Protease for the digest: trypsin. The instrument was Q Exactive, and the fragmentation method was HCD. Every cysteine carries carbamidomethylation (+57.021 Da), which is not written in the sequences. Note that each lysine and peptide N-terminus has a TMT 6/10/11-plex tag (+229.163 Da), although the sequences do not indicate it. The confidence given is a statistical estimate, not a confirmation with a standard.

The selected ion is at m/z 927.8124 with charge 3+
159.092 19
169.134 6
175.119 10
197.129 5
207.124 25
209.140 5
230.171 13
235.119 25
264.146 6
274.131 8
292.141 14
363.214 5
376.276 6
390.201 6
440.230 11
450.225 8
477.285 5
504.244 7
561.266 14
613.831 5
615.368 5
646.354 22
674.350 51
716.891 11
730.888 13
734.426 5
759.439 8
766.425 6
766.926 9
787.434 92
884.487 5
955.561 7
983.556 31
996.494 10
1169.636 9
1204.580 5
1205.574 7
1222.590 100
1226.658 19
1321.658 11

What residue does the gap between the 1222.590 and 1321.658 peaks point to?
The residue matching the gap of 99.068 is valine (V), residue mass 99.068.

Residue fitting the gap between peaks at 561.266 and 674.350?
The gap equals 113.084 and corresponds to leucine or isoleucine (L/I), which has a residue mass of 113.084.

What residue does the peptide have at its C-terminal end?
R (arginine).

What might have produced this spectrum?
CNGLLPVWGPHVPESAFATCLAR (firm)

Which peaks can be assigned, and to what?
159.09 = W immonium | 169.13 = internal PV-CO | 175.12 = y1 | 197.13 = internal PV | 207.12 = internal PH-CO | 230.17 = tag ion | 235.12 = internal PH | 292.14 = internal GPH | 390.20 = b1 | 440.23 = internal PVWG | 504.24 = b2 | 561.27 = b3 | 646.35 = a4 | 674.35 = b4 | 730.89 = b11^2 | 759.44 = a5 | 787.43 = b5 | 884.49 = b6 | 955.56 = a7 | 983.56 = b7 | 996.49 = y9 | 1169.64 = b8 | 1204.58 = y11-H2O | 1205.57 = y11-NH3 | 1222.59 = y11 | 1226.66 = b9 | 1321.66 = y12

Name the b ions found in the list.
b1, b2, b3, b4, b5, b6, b7, b8, b9 and b11.

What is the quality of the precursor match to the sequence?
We calculate m/z 927.8104, so the error is +2.2 ppm.